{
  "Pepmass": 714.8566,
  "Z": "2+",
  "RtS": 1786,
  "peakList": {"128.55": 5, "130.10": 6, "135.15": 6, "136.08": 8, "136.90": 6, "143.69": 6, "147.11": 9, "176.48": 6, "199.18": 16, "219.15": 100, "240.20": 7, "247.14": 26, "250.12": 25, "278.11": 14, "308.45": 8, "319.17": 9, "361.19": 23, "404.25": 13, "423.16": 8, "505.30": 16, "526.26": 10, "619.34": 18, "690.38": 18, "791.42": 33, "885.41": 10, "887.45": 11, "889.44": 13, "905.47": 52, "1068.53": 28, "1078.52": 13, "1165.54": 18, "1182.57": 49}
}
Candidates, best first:
#1 FVNYNTANTSGLK (prob. 99%)
Modified residues: none
Monoisotopic mass: 1427.7045 Da
Source protein: histidine kinase (Fjoh_3862, A5FD45)
Species: Flavobacterium johnsoniae
Precursor neutral mass: 1427.699 Da
Annotation:
219.15  a2
905.47  y9
1182.57  y11
791.42  y8
1068.53  y10
247.14  b2
250.12  int(NY-CO)
361.19  b3
690.38  y7
1165.54  y11-NH3
619.34  y6
505.30  y5
278.11  int(NY)
404.25  y4
887.45  y9-H2O
526.26  y10-NH3 2+
147.11  y1
136.08  imm(Y)

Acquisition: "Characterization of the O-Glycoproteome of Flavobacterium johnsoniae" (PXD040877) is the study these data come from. Organism of origin: Flavobacterium johnsoniae UW101. Recorded for this sample: strain: UW101; extract: SDS-PAGE gel bands, trypsin digest. Enzyme used for proteolysis: trypsin. What were the spectra measured on? Orbitrap Fusion Lumos.